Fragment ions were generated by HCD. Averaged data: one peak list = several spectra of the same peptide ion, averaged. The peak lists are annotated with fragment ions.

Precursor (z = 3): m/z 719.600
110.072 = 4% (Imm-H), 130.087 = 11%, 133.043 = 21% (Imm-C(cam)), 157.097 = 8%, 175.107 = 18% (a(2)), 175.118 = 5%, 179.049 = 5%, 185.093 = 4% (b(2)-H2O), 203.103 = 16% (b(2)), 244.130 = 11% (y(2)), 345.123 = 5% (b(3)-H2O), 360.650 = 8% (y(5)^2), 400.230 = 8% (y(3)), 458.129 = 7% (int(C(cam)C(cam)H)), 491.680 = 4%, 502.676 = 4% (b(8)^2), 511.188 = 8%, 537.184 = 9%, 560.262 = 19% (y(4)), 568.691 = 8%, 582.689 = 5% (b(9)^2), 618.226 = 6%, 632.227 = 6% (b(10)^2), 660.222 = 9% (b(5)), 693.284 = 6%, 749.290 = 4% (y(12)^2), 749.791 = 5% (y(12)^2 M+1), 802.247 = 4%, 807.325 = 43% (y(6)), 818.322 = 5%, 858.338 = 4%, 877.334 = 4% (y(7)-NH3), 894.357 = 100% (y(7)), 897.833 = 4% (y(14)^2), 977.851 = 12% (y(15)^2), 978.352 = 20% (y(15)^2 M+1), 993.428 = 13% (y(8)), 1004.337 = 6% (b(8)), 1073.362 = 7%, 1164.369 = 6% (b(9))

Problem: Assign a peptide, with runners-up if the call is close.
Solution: TTC(cam)C(cam)HPSC(cam)C(cam)VSSC(cam)C(cam)RPQ, confident, 99%